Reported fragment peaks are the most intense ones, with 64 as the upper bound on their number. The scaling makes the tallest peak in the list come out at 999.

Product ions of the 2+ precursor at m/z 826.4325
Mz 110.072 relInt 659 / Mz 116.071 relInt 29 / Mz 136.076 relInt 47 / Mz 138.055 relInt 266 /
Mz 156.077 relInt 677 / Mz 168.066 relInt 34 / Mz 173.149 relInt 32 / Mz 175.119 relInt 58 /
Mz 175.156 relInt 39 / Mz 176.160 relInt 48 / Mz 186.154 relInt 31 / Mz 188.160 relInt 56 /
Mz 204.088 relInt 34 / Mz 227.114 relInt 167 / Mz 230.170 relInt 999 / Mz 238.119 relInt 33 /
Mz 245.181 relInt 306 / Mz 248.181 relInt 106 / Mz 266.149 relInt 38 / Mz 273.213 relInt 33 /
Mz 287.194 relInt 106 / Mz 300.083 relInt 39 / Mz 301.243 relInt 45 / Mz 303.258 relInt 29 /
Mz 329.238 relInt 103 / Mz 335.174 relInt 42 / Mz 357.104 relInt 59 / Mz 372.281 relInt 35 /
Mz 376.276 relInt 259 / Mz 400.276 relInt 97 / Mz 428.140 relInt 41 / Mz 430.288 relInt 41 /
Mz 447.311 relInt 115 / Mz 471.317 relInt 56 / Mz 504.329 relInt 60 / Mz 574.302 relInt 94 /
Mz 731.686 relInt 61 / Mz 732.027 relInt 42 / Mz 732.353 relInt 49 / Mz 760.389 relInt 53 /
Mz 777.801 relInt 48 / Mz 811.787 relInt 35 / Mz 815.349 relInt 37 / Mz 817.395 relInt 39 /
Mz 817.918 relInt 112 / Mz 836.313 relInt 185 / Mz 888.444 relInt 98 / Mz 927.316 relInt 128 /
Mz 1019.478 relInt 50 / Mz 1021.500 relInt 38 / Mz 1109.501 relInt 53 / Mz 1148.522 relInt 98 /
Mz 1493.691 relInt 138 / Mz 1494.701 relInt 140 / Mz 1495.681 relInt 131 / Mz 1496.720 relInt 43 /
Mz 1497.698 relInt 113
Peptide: (tmt)-GLAC(cam)EQMEQK(tmt) (confident)
Theoretical neutral mass: 1650.8475 Da
Explained intensity: 31%
Cleavages seen: 9 of 9
Protein match: MACPF domain-containing protein (C8A, A0ABI8A625)
Position in protein: 531-540
Observed mass: 1650.850 Da
Assignments: intact tag 230.170, b1 287.194, a2 372.281, y1 376.276, b2 400.276, b3 471.317, y2 504.329, b5 760.389, parent-NH3^2 817.918, b6 888.444, b7 1019.478, y6 1021.500, b8 1148.522

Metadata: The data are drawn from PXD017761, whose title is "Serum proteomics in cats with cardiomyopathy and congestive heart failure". Taxon: Felis catus. The study looks for serum protein biomarkers of feline primary cardiomyopathy with congestive heart failure. Serum from cats with cardiomyopathy and congestive heart failure, cats with asymptomatic cardiomyopathy and healthy cats was compared by TMT-based quantitative proteomics. Each run is a TMT sixplex pool of five samples plus a pooled internal standard. Experimental condition: material: serum. The proteins were cleaved with trypsin. Instrument of acquisition: Q Exactive.